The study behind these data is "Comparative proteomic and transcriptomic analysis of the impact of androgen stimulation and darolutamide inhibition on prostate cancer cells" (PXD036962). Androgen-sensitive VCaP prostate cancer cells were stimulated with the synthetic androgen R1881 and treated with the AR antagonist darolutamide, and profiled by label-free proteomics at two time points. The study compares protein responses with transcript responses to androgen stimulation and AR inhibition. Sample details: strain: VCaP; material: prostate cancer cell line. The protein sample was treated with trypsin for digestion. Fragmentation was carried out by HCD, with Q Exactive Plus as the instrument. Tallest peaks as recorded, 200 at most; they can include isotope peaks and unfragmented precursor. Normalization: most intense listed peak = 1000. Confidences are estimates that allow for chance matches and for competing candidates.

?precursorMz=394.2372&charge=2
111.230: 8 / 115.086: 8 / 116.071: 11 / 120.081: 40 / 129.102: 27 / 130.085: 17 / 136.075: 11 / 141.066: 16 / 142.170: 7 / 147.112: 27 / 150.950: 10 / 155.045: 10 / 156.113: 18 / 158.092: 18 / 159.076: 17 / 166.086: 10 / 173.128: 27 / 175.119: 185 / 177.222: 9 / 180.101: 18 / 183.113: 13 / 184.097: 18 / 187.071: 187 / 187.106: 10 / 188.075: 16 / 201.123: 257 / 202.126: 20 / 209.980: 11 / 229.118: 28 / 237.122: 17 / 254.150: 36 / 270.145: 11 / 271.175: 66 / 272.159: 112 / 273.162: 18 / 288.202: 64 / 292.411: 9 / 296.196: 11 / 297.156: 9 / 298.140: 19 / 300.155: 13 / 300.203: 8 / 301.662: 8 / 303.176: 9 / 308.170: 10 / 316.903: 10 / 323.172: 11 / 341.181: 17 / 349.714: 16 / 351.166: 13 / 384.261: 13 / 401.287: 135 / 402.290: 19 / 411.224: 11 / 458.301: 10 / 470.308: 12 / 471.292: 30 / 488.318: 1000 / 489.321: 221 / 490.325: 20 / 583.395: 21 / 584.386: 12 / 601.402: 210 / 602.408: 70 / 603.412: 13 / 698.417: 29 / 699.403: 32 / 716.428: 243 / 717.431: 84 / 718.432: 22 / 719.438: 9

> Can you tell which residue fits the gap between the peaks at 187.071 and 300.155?
For a gap of 113.084, the match is leucine or isoleucine (L/I), with residue mass 113.084.

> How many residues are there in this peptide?
Length: 7 residues.

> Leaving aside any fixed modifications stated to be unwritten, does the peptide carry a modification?
Yes. The peptide carries the following: deamidation on N2.

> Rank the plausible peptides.
1. AN[+0.9840]LSLLR (99%)

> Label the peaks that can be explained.
158.092 → y1-NH3
159.076 → a2
173.128 → internal LS-CO
175.119 → y1
183.113 → internal LS-H2O
187.071 → b2
188.075 → b2 13C
201.123 → internal LS
202.126 → internal LS 13C
229.118 → internal N[+0.9840]L
271.175 → y2-NH3
272.159 → a3
273.162 → a3 13C
288.202 → y2
300.155 → b3
349.714 → y6-H2O++
384.261 → y3-NH3
401.287 → y3
402.290 → y3 13C
470.308 → y4-H2O
471.292 → y4-NH3
488.318 → y4
489.321 → y4 13C
490.325 → y4 13C2
583.395 → y5-H2O
601.402 → y5
602.408 → y5 13C
603.412 → y5 13C2
698.417 → y6-H2O
699.403 → y6-NH3
716.428 → y6
717.431 → y6 13C
718.432 → y6 13C2
719.438 → y6 13C3